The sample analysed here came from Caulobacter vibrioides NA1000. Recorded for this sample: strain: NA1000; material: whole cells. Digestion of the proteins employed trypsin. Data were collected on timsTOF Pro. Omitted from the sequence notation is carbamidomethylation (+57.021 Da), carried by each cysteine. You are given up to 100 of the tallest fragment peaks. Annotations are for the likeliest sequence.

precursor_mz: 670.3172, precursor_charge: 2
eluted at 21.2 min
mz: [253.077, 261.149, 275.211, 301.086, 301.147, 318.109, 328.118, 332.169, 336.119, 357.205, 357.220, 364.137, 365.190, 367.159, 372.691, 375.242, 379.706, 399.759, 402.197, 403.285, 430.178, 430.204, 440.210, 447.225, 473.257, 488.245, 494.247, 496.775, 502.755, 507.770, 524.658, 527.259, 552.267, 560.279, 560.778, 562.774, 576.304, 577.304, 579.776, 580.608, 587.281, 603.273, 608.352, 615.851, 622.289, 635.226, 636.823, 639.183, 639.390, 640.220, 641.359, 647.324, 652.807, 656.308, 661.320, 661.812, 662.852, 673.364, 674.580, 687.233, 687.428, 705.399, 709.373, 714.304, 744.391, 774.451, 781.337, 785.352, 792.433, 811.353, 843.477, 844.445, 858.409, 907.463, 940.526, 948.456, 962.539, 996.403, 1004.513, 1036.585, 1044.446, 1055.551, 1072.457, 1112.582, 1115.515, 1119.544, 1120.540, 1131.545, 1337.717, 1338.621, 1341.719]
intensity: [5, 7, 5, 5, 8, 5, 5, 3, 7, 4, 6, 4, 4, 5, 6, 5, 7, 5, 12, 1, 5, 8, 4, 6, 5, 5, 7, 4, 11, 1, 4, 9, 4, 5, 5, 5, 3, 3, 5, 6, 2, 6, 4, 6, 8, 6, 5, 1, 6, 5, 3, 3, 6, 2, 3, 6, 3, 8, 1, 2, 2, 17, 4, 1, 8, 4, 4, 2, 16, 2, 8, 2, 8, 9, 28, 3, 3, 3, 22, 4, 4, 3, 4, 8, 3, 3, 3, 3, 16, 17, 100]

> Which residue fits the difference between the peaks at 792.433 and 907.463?
A gap of 115.030 fits aspartate (D), residue mass 115.027.

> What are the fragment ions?
608.352 -> y5, 705.399 -> y6, 792.433 -> y7, 907.463 -> y8, 1004.513 -> y9, 502.755 -> y9^2+, 1119.544 -> y10, 560.279 -> y10^2+, 336.119 -> b3, 635.226 -> b6, 494.247 -> y9-NH3^2+, 318.109 -> b3-H2O, 661.320 -> prec-H2O^2+, 661.812 -> prec-NH3^2+, 332.169 -> internal-PPH, 365.190 -> internal-HLN, 560.778 -> y10^2+ iso1, 1120.540 -> y10 iso1

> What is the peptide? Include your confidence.
  GYDPDSPPHLNK (99%)